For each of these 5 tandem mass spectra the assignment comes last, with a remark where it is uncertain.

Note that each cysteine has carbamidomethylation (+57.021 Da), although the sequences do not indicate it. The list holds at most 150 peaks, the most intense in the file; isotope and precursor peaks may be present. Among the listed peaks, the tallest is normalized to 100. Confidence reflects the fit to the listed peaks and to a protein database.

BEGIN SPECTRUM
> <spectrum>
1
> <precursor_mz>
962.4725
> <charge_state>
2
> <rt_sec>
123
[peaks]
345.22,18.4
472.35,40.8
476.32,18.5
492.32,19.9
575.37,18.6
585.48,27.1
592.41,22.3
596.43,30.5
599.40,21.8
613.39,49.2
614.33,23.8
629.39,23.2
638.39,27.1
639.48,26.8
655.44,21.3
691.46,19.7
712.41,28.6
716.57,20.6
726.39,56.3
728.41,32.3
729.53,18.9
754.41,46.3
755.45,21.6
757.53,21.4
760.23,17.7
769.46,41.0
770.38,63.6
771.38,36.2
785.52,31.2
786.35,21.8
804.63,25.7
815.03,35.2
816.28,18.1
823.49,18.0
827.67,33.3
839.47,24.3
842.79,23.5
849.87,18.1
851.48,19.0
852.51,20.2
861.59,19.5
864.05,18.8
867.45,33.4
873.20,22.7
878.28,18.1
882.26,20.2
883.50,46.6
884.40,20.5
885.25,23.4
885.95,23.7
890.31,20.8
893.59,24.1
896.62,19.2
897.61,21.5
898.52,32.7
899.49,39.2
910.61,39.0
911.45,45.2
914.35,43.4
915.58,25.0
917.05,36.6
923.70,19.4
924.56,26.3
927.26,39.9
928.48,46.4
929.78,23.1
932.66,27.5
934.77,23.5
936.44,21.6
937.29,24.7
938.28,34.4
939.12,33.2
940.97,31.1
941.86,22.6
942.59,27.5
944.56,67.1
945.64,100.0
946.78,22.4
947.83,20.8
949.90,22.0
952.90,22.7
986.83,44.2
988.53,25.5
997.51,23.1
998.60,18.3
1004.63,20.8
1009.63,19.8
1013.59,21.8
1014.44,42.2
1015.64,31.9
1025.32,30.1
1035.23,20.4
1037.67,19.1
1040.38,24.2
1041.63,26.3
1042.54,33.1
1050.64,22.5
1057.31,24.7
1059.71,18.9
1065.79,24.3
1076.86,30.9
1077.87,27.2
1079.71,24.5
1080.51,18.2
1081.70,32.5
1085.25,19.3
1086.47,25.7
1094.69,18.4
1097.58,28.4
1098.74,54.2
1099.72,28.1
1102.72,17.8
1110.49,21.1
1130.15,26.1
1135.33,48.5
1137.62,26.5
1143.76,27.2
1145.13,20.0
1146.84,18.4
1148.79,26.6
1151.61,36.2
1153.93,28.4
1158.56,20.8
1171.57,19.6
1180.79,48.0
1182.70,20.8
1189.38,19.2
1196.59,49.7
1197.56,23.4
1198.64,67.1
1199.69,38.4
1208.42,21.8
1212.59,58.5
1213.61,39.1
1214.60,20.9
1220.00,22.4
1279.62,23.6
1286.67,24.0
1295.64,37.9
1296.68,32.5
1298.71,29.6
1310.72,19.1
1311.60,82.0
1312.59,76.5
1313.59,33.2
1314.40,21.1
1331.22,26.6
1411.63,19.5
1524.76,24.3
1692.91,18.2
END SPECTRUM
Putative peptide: LTNANVVDDVIDFM[+31.9898]LGR
Assignment confidence: uncertain, 40%
Peak annotations:
345.22	y3
655.44	y5
770.38	y6
883.50	y7
1097.58	y9
1212.59	y10
1311.60	y11
1524.76	y13
613.39	b6
712.41	b7
1041.63	b10
1692.91	b15
924.56	b9-H2O
1137.62	b11-NH3
614.33	b6 iso1
771.38	y6 iso1
884.40	y7 iso1
1213.61	y10 iso1
1312.59	y11 iso1

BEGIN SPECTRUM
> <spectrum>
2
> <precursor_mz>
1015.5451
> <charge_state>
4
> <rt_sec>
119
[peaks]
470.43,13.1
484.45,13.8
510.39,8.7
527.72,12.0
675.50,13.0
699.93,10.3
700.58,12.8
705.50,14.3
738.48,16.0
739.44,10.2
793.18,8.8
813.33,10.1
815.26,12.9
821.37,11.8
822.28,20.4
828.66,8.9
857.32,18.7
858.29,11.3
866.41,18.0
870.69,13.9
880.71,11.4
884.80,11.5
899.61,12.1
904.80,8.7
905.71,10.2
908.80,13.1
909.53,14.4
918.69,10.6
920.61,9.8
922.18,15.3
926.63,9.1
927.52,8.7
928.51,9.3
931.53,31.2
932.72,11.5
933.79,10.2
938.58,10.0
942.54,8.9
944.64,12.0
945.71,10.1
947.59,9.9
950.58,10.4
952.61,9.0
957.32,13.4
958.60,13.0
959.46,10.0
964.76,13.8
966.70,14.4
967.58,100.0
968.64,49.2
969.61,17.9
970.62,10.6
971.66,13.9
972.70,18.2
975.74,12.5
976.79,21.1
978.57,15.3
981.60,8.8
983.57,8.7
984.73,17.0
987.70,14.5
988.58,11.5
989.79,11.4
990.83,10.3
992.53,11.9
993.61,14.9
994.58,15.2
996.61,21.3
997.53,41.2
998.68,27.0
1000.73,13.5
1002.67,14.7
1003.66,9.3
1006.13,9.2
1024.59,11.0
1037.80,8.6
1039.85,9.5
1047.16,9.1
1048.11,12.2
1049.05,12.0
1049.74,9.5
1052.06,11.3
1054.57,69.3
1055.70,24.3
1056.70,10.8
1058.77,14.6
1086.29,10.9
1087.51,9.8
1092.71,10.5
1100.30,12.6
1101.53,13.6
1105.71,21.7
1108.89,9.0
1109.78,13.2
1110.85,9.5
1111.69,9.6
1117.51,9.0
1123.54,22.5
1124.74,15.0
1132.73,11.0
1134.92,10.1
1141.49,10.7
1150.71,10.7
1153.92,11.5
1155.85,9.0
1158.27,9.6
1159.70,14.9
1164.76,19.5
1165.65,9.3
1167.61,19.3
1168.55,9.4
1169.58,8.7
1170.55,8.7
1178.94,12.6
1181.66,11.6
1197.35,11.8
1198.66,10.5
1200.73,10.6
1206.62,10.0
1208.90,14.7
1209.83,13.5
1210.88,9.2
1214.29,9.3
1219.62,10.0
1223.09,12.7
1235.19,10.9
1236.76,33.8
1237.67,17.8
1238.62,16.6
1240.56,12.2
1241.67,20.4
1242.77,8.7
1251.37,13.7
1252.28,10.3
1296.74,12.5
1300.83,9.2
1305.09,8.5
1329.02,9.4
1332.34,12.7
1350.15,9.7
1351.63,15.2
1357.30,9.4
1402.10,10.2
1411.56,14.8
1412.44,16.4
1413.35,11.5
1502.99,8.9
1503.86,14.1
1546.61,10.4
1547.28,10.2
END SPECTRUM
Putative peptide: EVPEAIVGAGTVLNPQQLAEVTEAGAQFAISPGLTEPLLK as its M+1 isotope
Assignment confidence: favoured, 75%
Peak annotations:
967.58	y9
1054.57	y10
1167.61	y11
1086.29	y21^2
866.41	b9
1024.59	b11
1123.54	b12
1236.76	b13
1058.77	b21^2
1502.99	b30^2
968.64	y9 iso1
1055.70	y10 iso1
1124.74	b12 iso1
1168.55	y11 iso1

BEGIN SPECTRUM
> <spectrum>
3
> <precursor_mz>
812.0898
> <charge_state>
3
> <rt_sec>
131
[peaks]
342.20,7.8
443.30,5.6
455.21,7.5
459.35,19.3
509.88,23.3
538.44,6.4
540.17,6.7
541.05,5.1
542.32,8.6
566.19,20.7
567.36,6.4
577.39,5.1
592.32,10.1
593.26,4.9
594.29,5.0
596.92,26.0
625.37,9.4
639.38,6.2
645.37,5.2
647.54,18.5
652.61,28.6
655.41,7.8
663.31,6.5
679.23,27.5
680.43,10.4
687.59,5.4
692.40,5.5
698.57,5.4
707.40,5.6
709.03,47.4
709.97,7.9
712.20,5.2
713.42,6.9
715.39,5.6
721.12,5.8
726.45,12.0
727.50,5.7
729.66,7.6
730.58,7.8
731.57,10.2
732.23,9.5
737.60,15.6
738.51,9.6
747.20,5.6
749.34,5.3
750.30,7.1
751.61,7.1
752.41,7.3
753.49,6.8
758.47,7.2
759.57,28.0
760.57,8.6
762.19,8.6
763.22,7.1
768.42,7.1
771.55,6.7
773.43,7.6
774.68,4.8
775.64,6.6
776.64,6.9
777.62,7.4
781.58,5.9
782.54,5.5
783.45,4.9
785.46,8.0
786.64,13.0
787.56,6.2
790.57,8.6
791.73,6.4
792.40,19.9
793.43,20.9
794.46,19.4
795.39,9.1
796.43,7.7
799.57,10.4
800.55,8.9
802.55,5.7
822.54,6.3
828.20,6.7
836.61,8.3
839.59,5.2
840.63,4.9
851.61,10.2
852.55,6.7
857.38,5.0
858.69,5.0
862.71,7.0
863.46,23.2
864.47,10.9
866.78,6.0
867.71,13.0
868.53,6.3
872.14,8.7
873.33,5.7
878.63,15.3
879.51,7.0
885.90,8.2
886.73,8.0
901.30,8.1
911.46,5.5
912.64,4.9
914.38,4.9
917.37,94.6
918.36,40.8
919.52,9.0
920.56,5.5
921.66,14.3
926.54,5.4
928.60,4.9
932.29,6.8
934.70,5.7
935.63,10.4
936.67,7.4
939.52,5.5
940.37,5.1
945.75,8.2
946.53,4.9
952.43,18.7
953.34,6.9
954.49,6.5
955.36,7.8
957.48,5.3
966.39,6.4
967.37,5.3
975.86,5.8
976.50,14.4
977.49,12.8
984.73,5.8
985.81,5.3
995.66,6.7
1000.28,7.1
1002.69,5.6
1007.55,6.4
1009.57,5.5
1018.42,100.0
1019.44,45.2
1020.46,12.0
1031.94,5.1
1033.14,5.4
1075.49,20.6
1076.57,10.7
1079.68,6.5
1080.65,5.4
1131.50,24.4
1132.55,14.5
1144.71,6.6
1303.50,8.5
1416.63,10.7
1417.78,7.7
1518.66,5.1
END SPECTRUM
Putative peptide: ELPDE[-18.0106]LLALVDIITPNETEAEK
Assignment confidence: outside chance, 10%
Other possibilities: ELPDELLALVD[-18.0106]IITPNETEAEK (outside chance, 10%); ELPD[-18.0106]ELLALVDIITPNETEAEK (outside chance, 10%)
Localization is not certain.
Peak annotations (first sequence):
917.37	y8
459.35	y8^2
1018.42	y9
509.88	y9^2
1131.50	y10
786.64	y14^2
878.63	y16^2
455.21	b4
566.19	b5
679.23	b6
792.40	b7
863.46	b8
976.50	b9
1075.49	b10
652.61	b12^2
1416.63	b13
709.03	b13^2
759.57	b14^2
567.36	b5 iso1
864.47	b8 iso1
918.36	y8 iso1
1019.44	y9 iso1
1076.57	b10 iso1
1132.55	y10 iso1
1417.78	b13 iso1

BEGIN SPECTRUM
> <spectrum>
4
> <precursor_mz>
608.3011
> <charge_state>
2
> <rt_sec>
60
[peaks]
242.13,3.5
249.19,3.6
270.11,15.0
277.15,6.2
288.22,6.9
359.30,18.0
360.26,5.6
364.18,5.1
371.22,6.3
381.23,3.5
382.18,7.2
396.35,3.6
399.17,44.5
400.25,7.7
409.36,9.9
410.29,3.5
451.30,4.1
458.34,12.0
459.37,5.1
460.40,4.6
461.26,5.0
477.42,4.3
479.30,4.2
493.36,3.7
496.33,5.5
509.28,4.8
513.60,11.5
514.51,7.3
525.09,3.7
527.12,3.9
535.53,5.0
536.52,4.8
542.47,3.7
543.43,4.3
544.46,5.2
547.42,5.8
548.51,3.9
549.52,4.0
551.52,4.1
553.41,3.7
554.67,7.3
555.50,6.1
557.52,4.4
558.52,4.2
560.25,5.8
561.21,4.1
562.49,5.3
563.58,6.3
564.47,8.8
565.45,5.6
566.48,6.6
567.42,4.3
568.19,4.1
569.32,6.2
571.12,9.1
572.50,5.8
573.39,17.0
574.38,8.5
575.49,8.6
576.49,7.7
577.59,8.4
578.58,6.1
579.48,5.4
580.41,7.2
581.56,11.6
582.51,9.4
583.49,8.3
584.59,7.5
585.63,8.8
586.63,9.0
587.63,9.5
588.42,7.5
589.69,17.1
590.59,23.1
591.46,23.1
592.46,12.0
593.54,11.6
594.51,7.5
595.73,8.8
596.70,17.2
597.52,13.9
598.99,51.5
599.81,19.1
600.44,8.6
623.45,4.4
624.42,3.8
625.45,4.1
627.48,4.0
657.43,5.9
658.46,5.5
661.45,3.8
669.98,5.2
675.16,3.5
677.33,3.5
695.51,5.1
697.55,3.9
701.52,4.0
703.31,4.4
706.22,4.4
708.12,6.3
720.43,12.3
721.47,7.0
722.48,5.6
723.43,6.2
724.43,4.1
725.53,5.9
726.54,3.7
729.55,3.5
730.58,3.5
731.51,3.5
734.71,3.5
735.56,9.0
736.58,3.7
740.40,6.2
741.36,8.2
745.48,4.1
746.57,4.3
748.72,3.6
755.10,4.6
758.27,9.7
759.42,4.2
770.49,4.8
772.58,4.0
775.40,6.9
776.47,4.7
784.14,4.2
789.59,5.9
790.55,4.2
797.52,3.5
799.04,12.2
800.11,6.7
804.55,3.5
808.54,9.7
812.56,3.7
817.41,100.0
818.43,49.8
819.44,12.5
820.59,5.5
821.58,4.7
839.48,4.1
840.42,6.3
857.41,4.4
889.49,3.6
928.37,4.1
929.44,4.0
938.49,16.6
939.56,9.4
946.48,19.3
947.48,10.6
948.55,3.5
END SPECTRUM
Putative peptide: [+26.0157]-ENEPFDVALR
Assignment confidence: probable, 85%
Peak annotations:
288.22	y2
359.30	y3
458.34	y4
573.39	y5
720.43	y6
817.41	y7
409.36	y7^2
946.48	y8
270.11	b2
399.17	b3
758.27	b6
857.41	b7
382.18	b3-NH3
741.36	b6-NH3
242.13	a2
371.22	a3
598.99	p-H2O^2
360.26	y3 iso1
400.25	b3 iso1
459.37	y4 iso1
574.38	y5 iso1
721.47	y6 iso1
759.42	b6 iso1
818.43	y7 iso1
947.48	y8 iso1

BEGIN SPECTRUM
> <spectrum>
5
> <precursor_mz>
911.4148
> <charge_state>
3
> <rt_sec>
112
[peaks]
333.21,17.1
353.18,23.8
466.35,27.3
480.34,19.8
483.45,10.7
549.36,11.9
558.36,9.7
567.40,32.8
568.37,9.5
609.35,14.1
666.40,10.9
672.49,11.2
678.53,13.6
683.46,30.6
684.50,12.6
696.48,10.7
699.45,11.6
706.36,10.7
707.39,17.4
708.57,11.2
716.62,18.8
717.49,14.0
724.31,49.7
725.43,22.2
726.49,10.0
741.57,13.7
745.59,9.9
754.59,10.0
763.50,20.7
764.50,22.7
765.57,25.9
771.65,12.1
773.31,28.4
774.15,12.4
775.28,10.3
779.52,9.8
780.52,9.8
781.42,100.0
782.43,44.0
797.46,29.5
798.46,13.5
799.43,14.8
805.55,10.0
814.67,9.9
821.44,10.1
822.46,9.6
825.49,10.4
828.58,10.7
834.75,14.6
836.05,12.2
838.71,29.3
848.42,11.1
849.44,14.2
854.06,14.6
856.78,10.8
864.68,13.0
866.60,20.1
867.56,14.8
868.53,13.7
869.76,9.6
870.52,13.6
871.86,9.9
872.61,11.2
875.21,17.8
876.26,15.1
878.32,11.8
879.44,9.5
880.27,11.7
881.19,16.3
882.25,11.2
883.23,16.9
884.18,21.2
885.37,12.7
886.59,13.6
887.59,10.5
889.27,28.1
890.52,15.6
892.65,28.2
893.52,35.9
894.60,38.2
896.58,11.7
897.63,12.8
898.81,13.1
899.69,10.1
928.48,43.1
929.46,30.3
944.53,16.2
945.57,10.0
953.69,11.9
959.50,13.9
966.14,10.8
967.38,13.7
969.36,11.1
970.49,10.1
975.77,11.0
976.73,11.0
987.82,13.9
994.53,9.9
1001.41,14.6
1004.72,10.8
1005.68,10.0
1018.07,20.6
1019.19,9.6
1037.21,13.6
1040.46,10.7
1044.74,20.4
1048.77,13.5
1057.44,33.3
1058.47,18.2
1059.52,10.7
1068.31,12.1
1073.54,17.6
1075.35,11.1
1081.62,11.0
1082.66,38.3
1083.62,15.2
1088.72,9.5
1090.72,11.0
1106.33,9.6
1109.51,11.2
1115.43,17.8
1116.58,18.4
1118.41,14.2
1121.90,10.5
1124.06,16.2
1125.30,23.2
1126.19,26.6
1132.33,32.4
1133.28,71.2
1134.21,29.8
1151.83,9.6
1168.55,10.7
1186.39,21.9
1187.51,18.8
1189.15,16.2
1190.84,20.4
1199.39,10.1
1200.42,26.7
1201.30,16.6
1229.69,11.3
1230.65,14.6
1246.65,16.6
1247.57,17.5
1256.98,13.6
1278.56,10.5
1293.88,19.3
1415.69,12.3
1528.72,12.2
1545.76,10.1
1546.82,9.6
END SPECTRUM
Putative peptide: Q[+0.9840]QILTEEQYLDALEEFGDEFDAK
Assignment confidence: outside chance, 30%
Other possibilities: QQILTEEQ[+0.9840]YLDALEEFGDEFDAK (outside chance, 25%); QQILTEEQYLDALEEFGDEFDAK as its M+1 isotope (outside chance, 15%); QQ[+0.9840]ILTEEQYLDALEEFGDEFDAK (outside chance, 5%)
Peak annotations (first sequence):
333.21	y3
480.34	y4
609.35	y5
724.31	y6
781.42	y7
928.48	y8
1057.44	y9
1186.39	y10
1247.57	b10
567.40	b5-H2O
568.37	b5-H2O iso1
725.43	y6 iso1
782.43	y7 iso1
929.46	y8 iso1
1058.47	y9 iso1
1187.51	y10 iso1

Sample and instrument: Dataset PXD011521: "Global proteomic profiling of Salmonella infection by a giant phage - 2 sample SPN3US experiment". The proteins underwent trypsin digestion. Tandem mass spectra were obtained on LTQ Orbitrap Velos. Fragments were measured at unit resolution, so match them within 0.5 m/z.